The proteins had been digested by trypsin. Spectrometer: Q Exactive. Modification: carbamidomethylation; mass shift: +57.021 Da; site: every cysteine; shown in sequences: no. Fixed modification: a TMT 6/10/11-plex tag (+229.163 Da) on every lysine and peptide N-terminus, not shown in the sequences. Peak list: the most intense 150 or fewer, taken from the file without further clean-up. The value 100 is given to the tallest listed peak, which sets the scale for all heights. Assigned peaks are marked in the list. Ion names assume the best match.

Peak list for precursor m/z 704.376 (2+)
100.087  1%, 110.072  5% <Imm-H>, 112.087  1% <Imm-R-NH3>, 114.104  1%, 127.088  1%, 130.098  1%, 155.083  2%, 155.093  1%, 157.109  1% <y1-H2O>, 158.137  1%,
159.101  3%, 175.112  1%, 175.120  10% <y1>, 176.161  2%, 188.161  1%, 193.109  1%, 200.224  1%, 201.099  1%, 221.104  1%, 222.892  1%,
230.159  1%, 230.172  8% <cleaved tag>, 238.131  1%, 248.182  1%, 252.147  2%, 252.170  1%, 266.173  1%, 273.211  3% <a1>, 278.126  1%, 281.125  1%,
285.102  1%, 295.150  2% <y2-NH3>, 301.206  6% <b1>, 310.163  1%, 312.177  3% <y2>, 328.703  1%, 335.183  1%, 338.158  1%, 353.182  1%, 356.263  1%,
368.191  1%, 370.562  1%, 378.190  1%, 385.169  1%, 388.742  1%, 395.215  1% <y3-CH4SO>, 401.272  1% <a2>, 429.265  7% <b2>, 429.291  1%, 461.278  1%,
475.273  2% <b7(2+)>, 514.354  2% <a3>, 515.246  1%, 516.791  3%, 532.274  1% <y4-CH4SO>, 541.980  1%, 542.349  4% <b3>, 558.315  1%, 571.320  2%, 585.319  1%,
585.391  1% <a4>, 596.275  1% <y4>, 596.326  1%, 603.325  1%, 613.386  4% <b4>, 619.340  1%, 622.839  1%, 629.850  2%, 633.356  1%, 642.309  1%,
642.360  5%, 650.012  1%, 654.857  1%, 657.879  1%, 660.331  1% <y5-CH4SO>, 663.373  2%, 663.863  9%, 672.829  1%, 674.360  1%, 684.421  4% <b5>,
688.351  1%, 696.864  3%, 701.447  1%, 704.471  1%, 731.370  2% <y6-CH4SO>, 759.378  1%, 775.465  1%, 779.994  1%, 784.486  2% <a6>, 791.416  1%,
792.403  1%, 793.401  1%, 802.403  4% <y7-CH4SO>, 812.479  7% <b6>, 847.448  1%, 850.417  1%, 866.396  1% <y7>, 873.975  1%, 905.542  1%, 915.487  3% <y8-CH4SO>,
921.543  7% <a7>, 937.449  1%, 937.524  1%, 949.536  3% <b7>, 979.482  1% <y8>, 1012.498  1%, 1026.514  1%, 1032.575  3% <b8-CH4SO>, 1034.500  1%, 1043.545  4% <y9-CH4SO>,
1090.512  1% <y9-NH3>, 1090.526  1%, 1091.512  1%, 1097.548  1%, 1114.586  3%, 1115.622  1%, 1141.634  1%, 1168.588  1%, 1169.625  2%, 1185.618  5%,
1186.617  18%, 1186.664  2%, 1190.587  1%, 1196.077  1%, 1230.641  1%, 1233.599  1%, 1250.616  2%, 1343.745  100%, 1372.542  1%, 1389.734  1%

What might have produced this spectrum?
AQLAAQHM(ox)HR
ID confidence: 0.99
Next best: none found

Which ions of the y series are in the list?
y1, y2, y4, y7 and y8.

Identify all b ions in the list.
b1, b2, b3, b4, b5, b6 and b7.

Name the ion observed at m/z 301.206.
What appears at m/z 301.206 is b1, namely the first residue (A), charge 1+.